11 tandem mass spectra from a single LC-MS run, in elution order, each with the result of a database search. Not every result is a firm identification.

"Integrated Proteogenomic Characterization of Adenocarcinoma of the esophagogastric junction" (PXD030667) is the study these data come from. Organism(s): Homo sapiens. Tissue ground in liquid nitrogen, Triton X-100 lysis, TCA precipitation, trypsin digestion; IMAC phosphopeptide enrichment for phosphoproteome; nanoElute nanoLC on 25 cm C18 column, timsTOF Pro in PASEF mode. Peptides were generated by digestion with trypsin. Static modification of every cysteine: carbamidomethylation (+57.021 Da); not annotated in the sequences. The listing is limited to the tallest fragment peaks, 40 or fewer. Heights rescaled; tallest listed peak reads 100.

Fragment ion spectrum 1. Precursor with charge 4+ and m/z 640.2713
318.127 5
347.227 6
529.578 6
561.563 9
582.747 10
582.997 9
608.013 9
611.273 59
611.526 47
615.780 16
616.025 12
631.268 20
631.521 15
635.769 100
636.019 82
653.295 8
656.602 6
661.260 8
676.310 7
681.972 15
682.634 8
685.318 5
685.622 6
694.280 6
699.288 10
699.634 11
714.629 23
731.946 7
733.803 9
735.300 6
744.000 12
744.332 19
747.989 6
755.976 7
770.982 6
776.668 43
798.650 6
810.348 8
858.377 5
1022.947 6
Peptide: ETSVSKEDTDHEEKAS[+79.9663]NEDVTK
Certainty: possible
Other candidates: ETSVS[+79.9663]KEDTDHEEKASNEDVTK (unlikely); ETS[+79.9663]VSKEDTDHEEKASNEDVTK (unlikely); ETSVSKEDT[+79.9663]DHEEKASNEDVTK (unlikely)
The fragments leave the site open.
Peak assignments, taking the likeliest candidate:
b3: 318.13
y3: 347.23
y14(3+): 561.56
y20(4+): 582.75
y20(4+) 13C: 583.00
y21(4+): 608.01
p-H3PO4(4+): 615.78
p-H3PO4(4+) 13C: 616.03
p-H2O(4+): 635.77
p-NH3(4+): 636.02
b17(3+): 656.60
y17(3+): 685.62
y18(3+): 714.63
y12(2+): 733.80
b13-H2O(2+): 735.30
b7-NH3: 744.33
b20(3+): 770.98
y20(3+): 776.67
y21(3+): 810.35
b8-H2O: 858.38

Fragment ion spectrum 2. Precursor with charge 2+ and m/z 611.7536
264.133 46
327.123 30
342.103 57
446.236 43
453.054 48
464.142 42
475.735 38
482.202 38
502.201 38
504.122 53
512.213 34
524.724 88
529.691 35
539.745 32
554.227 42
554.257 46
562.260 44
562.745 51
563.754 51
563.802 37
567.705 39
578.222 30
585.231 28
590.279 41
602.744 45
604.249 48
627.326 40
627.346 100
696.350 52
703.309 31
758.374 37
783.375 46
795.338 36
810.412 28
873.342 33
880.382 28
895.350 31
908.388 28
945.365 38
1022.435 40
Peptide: [+42.0106]-SANNS[+79.9663]PPSAQK
Certainty: probable
Matched intensity: 14%
Backbone bonds with an ion: 3 of 10
Peak assignments:
p-H2O(2+): 602.74
y6: 627.35
y8-H3PO4: 810.41
y8: 908.39
y9: 1022.44

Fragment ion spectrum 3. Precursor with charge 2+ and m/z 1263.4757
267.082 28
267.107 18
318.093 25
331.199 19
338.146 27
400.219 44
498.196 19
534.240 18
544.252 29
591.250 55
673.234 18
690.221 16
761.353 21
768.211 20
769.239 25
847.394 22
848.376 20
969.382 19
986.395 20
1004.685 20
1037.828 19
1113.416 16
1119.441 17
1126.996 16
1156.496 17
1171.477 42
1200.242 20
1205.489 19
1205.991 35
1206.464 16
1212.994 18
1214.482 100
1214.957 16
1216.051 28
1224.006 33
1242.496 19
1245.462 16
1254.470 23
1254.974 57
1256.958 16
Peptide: HEAPSS[+79.9663]PISGQPCGDDQNAS[+79.9663]PSK
Certainty: possible
Other candidates: HEAPS[+79.9663]SPISGQPCGDDQNAS[+79.9663]PSK (unlikely); HEAPSS[+79.9663]PISGQPCGDDQNASPS[+79.9663]K (unlikely)
The fragments leave the site open.
Peak assignments, taking the likeliest candidate:
b2: 267.11
y3: 331.20
b3: 338.15
y4-H3PO4: 400.22
y4: 498.20
b6-H3PO4: 591.25
b9: 986.40
b11: 1171.48
p-H3PO4(2+): 1214.48
p-H2O(2+): 1254.47
p-NH3(2+): 1254.97

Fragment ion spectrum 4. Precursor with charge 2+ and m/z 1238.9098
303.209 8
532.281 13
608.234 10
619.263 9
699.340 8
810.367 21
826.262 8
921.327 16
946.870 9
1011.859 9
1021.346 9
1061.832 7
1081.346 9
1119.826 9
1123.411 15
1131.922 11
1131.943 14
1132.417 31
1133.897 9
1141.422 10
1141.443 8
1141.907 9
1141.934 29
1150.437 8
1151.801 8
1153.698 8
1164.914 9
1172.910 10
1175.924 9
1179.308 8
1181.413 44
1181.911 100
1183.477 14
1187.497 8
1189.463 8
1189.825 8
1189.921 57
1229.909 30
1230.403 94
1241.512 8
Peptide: QIDS[+79.9663]S[+79.9663]EEDDDEEDYDNDKR
Certainty: probable
Matched intensity: 36%
Backbone bonds with an ion: 5 of 18
Peak assignments:
y2: 303.21
y4: 532.28
y6: 810.37
b9-H3PO4: 1081.35
b9: 1179.31
y9: 1183.48
p-H3PO4(2+): 1189.92
p-H2O(2+): 1229.91
p-NH3(2+): 1230.40

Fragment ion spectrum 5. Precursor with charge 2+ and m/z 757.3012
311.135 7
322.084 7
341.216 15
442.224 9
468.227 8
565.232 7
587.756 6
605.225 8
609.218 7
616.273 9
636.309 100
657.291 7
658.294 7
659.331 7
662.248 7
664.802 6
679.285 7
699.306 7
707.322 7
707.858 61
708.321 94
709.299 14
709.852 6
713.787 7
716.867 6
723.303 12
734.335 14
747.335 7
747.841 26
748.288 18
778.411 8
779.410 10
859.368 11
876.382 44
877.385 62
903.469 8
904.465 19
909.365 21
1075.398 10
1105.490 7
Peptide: SPGS[+79.9663]PVGEGTGS[+79.9663]PPK
Certainty: probable
Matched intensity: 33%
Backbone bonds with an ion: 7 of 14
Peak assignments:
b4-H3PO4: 311.14
y3: 341.22
y5: 565.23
y12-H3PO4(2+): 587.76
b6: 605.23
y13-H3PO4(2+): 616.27
b7: 662.25
y14-H3PO4(2+): 664.80
p-H3PO4(2+): 708.32
y14(2+): 713.79
y7: 723.30
p-H2O(2+): 748.29
y9: 909.37
b12-H3PO4: 1075.40
y11: 1105.49

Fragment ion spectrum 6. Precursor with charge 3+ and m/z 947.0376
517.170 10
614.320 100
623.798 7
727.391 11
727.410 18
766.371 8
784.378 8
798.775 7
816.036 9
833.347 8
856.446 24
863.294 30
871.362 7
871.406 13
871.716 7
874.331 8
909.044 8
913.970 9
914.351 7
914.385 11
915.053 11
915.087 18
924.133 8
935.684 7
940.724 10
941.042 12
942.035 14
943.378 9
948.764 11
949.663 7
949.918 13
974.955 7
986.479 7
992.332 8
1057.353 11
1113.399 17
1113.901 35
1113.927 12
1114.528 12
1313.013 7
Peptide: S[+79.9663]QTTTERDS[+79.9663]DTDVEEEELPVENR
Certainty: unlikely
Other candidates: S[+79.9663]QTTTERDSDT[+79.9663]DVEEEELPVENR (unlikely); S[+79.9663]QTTT[+79.9663]ERDSDTDVEEEELPVENR (unlikely); S[+79.9663]QTT[+79.9663]TERDSDTDVEEEELPVENR (unlikely)
The fragments leave the site open.
Peak assignments, taking the likeliest candidate:
y5: 614.32
y6: 727.41
b13(2+): 798.78
y7: 856.45
b14(2+): 863.29
p-H3PO4(3+): 914.39
p-H2O(3+): 941.04
b16(2+): 992.33
b18(2+): 1113.40
b18(2+) 13C: 1113.90
y9: 1114.53

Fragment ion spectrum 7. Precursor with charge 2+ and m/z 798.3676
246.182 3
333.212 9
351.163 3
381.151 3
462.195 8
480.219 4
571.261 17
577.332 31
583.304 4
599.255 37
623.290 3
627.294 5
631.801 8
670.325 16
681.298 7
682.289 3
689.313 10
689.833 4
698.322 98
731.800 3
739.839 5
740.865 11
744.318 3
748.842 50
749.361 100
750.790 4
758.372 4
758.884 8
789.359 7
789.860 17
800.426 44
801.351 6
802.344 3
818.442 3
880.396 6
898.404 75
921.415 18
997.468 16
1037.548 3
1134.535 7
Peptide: FADQHVPGS[+79.9663]PFSVK
Certainty: confident
Matched intensity: 68%
Backbone bonds with an ion: 10 of 13
Peak assignments:
y2: 246.18
y3: 333.21
internal-DQH: 381.15
b4: 462.20
internal-DQHV: 480.22
a5: 571.26
y5: 577.33
b5: 599.26
y11-NH3(2+): 623.29
y11(2+): 631.80
a6: 670.33
b6-NH3: 681.30
y12(2+): 689.31
b6: 698.32
y6: 744.32
p-H2O(2+): 789.36
p-NH3(2+): 789.86
y8-H3PO4: 800.43
y7: 801.35
y8-H2O: 880.40
y8: 898.40
b9-H3PO4: 921.42
y9: 997.47
y10: 1134.54

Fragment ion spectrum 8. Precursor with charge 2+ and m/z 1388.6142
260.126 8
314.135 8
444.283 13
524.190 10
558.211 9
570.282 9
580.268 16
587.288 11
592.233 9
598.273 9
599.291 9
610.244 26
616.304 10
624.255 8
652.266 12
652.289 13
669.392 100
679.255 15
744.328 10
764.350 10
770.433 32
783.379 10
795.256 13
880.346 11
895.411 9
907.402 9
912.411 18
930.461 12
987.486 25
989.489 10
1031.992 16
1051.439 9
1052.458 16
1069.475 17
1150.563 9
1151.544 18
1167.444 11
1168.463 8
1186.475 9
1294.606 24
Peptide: TASISSS[+79.9663]PSEGTPTVGSYGCTPQSLPK
Certainty: possible
Other candidates: TASIS[+79.9663]SSPSEGTPTVGSYGCTPQSLPK (unlikely); TASISS[+79.9663]SPSEGTPTVGSYGCTPQSLPK (unlikely)
The fragments leave the site open.
Peak assignments, taking the likeliest candidate:
b3: 260.13
internal-PSE: 314.14
y4: 444.28
b7-H3PO4: 616.30
y6: 669.39
y7: 770.43
b9-H2O: 880.35
y8: 930.46
y9: 987.49
y20(2+): 1031.99
y10: 1150.56
b12-H2O: 1167.44
y12: 1294.61

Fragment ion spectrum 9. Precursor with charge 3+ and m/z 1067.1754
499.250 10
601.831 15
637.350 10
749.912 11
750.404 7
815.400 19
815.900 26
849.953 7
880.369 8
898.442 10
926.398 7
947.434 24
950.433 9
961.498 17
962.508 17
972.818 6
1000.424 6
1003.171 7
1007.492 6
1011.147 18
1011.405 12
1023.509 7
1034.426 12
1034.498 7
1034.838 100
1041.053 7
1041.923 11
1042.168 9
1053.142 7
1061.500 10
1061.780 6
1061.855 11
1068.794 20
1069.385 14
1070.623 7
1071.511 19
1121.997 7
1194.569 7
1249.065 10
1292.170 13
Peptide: VASGPSPGEGIS[+79.9663]PQSAQAPQAPGDNHVVPVLR
Certainty: possible
Other candidates: VASGPS[+79.9663]PGEGISPQSAQAPQAPGDNHVVPVLR (unlikely)
The fragments leave the site open.
Peak assignments, taking the likeliest candidate:
b6: 499.25
y11(2+): 601.83
y12(2+): 637.35
y14(2+): 749.91
y20(2+): 1041.05
p-NH3(3+): 1061.50

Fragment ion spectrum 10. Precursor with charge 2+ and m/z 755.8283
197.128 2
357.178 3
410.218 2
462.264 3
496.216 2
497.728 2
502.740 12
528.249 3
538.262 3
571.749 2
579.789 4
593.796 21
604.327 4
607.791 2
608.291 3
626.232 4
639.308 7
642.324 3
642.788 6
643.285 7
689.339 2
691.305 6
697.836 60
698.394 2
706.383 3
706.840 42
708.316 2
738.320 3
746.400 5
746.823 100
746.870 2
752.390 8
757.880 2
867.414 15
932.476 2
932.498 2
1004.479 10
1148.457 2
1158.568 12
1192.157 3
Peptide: EPS[+79.9663]LHDLTEFSR
Certainty: confident
Matched intensity: 64%
Backbone bonds with an ion: 7 of 11
Peak assignments:
y8(2+): 502.74
y4: 538.26
y10-H3PO4(2+): 593.80
b5-H2O: 626.23
y5: 639.31
y11-H3PO4(2+): 642.32
y10(2+): 642.79
y10(2+) 13C: 643.29
y11(2+): 691.31
p-H3PO4(2+): 706.84
p-H2O(2+): 746.82
y6: 752.39
y7: 867.41
y8: 1004.48

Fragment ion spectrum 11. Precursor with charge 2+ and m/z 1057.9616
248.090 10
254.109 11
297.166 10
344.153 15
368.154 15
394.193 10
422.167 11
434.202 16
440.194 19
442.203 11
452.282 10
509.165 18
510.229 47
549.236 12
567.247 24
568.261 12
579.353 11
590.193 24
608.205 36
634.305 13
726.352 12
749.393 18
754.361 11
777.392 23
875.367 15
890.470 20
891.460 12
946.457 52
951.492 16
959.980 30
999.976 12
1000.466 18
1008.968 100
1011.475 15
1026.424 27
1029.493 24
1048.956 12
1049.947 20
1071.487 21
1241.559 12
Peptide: S[+79.9663]PSGGAAGPLLT[+79.9663]PSQSLDGSR
Certainty: probable
Matched intensity: 58%
Backbone bonds with an ion: 5 of 20
Peak assignments:
b3-H3PO4: 254.11
b5-H3PO4: 368.15
y4: 434.20
b7-H3PO4: 510.23
b8-H3PO4: 567.25
b7-H2O: 590.19
b7: 608.21
y6: 634.31
y14(2+): 754.36
b10-H3PO4: 777.39
b10: 875.37
b11-H3PO4: 890.47
y9: 946.46
p-H3PO4(2+): 1008.97
y10-H3PO4: 1029.49
p-H2O(2+): 1048.96
b12-H3PO4: 1071.49